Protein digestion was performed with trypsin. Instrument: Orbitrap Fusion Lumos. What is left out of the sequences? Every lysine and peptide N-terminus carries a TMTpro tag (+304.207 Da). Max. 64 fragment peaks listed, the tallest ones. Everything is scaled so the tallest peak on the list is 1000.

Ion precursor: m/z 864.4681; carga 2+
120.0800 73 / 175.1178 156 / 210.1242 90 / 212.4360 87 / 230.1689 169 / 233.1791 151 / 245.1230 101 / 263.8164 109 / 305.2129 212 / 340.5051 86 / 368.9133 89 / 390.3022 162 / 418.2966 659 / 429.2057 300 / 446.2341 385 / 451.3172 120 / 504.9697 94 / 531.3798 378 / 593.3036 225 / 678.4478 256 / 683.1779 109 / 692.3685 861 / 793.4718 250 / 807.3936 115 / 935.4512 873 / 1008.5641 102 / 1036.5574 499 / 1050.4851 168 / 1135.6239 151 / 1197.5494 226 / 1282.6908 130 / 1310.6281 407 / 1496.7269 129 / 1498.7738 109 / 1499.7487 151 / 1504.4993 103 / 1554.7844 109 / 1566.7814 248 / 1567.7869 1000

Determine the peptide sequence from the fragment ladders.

The precursor, m/z 864.4681 with charge state 2+, has neutral mass 1726.922 Da.

y series, read from the C-terminus, starting from water plus a proton (19.018):
y1 175.1178: +156.1000 = R
y? 446.2341: +271.1163 = a mass that would fit D + R
y? 593.3036: +147.0695 = F
y? 692.3685: +99.0649 = V
y? 807.3936: +115.0251 = D
y? 935.4512: +128.0576 = Q
y? 1050.4851: +115.0339 = D
y? 1197.5494: +147.0643 = F
y? 1310.6281: +113.0787 = L/I
From the final y ion to the full peptide (MH+): 417.30 = L/I with the terminal +304.21

Series: b; read from: N-terminus; start: a proton (1.007):
b1 418.2966: +417.2893 = L/I with the terminal +304.21
b2 531.3798: +113.0832 = L/I
b3 678.4478: +147.0680 = F
b4 793.4718: +115.0240 = D
b6 1036.5574: +243.0856 = a mass that would fit D + Q, or E + N, or G + W
b7 1135.6239: +99.0665 = V
b8 1282.6908: +147.0669 = F

That gives LLFDQDVF[271.1163 Da]R; these steps do not settle the rest. L stands for leucine or isoleucine, which have the same mass.

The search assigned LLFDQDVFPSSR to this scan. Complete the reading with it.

271.1163: PSS, 271.117 by calculation
Calculated mass 1726.921 Da; observed 1726.922 Da.

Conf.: firm
Fragment matches: 120.0800 -> immonium F, 175.1178 -> y1, 245.1230 -> y2-NH3, 305.2129 -> tag ion, 390.3022 -> a1, 418.2966 -> b1, 429.2057 -> y4-NH3, 446.2341 -> y4, 531.3798 -> b2, 593.3036 -> y5, 678.4478 -> b3, 692.3685 -> y6, 793.4718 -> b4, 807.3936 -> y7, 935.4512 -> y8, 1008.5641 -> a6, 1036.5574 -> b6, 1050.4851 -> y9, 1135.6239 -> b7, 1197.5494 -> y10, 1282.6908 -> b8, 1310.6281 -> y11